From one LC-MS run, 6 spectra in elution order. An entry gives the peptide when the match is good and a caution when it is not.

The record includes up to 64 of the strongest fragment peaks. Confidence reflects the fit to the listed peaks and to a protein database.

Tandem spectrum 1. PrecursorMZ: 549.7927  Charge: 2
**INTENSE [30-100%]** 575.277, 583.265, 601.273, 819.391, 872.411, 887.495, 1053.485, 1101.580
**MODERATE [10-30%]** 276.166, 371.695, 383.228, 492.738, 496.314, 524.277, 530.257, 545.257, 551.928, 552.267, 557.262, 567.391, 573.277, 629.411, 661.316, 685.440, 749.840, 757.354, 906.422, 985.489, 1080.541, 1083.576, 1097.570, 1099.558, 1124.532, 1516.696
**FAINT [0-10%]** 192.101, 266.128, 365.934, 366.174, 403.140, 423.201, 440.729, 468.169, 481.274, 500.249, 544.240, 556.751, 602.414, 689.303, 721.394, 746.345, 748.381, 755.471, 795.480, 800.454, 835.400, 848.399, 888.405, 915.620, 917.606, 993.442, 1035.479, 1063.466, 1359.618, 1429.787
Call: LLD(-18.01)SLPSDTR (prob. 0.20); or LLDS(-18.01)LPSDTR (prob. 0.20)
Positional isomers that this scan does not fully resolve.
Interpreted peaks for the first candidate:
- y2, 276.17
- y5, 575.28
- y8, 872.41
- y9, 985.49
- y5-H2O, 557.26

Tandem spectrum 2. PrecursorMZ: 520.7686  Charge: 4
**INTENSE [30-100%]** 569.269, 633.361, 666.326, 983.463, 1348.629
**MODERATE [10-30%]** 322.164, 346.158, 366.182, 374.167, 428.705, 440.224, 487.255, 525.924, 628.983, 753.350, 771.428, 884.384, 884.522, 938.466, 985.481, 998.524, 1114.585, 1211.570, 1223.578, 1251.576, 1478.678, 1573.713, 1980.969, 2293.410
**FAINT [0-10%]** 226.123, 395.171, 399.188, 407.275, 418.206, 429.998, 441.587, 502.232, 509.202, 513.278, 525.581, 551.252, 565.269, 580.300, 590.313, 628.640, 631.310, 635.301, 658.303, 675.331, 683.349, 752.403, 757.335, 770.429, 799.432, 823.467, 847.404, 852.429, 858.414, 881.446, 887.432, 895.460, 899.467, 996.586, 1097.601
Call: VPEARPN(+0.98)SMVVEHPEFLK (prob. 0.40)
Interpreted peaks:
- y5, 633.36
- y6, 770.43
- y7, 899.47
- y8, 998.52
- y9, 1097.60
- y16^3, 628.64
- y17, 1980.97
- b8, 852.43
- b9, 983.46
- y6-H2O, 752.40
- y7-H2O, 881.45
- b8-NH3^2, 418.21
- int ARPN(+0.98), 440.22
- int PEFL, 487.26
- int PEARPN(+0.98), 666.33

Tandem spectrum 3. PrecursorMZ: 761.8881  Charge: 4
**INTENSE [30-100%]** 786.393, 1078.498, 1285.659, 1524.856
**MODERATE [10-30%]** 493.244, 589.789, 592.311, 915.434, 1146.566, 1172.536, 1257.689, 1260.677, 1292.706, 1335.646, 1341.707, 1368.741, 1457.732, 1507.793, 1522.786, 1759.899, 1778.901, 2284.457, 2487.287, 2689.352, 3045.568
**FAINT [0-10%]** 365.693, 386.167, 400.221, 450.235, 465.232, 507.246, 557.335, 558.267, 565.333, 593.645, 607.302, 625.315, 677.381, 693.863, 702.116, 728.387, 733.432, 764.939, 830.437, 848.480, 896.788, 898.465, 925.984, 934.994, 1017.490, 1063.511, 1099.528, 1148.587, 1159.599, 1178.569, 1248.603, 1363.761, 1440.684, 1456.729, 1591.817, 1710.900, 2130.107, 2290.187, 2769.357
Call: GADINAP(+15.99)DKHHITPLLSAVYEGHVSC(+57.02)VK (prob. 0.20); or GADINAPDKH(+15.99)HITPLLSAVYEGHVSC(+57.02)VK (prob. 0.05)
Positional isomers that this scan does not fully resolve.
Interpreted peaks for the first candidate:
- y4, 493.24
- y5, 592.31
- y7, 786.39
- y8, 915.43
- y9, 1078.50
- y11, 1248.60
- y12, 1335.65
- y16, 1759.90
- y24^3, 896.79
- b11, 1172.54
- b20, 2130.11
- b17-H2O, 1778.90

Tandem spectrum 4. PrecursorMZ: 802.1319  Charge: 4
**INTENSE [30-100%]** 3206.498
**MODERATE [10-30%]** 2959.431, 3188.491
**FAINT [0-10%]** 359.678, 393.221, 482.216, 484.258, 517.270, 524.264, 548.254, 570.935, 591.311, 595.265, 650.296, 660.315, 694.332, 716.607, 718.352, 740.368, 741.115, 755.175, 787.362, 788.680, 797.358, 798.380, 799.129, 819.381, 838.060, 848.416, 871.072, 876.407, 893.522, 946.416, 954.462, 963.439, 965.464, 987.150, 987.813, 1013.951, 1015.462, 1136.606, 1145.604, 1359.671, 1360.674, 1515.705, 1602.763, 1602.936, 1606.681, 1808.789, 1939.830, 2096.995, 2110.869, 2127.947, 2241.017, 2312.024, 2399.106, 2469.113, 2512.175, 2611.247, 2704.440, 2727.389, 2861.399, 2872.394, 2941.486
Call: C(+57.02)SPHLVLSALTSDNHGATYAFSGTH(+57.02)YWR (prob. 0.90)
Interpreted peaks:
- y3, 524.26
- y4, 718.35
- y4^2, 359.68
- y5, 819.38
- y6, 876.41
- y7, 963.44
- y7^2, 482.22
- y13^2, 787.36
- y14^3, 570.94
- y16, 1939.83
- y17^2, 1013.95
- y18, 2127.95
- y19, 2241.02
- y20, 2312.02
- y21, 2399.11
- y22, 2512.18
- y22^3, 838.06
- y23, 2611.25
- y23^3, 871.07
- y25, 2861.40
- y25^3, 954.46
- y26^4, 740.37
- b5, 595.27
- b6, 694.33
- y7-NH3, 946.42
- y18-NH3, 2110.87

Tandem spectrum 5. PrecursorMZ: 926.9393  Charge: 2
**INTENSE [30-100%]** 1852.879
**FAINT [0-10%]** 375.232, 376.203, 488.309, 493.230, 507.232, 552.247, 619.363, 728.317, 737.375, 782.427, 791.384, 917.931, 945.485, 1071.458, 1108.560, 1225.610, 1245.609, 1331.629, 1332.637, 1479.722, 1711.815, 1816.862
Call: GSGATFSHYYYMILSR (prob. 0.99)
Interpreted peaks:
- y3, 375.23
- y5, 619.36
- y6, 782.43
- y7, 945.49
- y8, 1108.56
- y9, 1245.61
- y10, 1332.64
- y11, 1479.72
- b10, 1071.46
- precursor-H2O^2, 917.93
- precursor, 1852.88

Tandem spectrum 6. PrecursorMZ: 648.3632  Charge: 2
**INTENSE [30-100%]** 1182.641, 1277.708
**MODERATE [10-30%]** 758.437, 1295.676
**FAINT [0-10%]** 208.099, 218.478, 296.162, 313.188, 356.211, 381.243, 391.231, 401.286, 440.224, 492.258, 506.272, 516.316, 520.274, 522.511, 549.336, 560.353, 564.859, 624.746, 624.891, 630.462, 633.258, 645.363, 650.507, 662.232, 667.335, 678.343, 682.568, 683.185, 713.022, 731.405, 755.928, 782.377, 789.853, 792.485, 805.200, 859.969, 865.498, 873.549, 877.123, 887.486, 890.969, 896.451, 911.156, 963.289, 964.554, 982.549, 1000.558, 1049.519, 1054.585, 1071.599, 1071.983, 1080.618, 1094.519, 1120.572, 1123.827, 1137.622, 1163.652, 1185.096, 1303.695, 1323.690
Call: IQ(-17.03)AIELEDLLR (prob. 0.75)
Interpreted peaks:
- y3, 401.29
- y4, 516.32
- y5, 645.36
- y6, 758.44
- y7, 887.49
- y8, 1000.56
- y9, 1071.60
- y10, 1182.64
- b3, 296.16
- y8-H2O, 982.55
- y9-NH3, 1054.59
- b2-NH3, 208.10
- b4-H2O, 391.23
- b5-H2O, 520.27

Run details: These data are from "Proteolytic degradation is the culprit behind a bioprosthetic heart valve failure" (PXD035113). The sample was prepared from Homo sapiens. Leaflet tissue homogenised in T-PER with protease inhibitors, acetone precipitation, urea, DTT/iodoacetamide, trypsin digestion, C18 ZipTip desalting; nanoUHPLC C18 (Bruker Fifteen column), timsTOF Pro DDA-PASEF, positive mode. Proteins were cut into peptides with trypsin.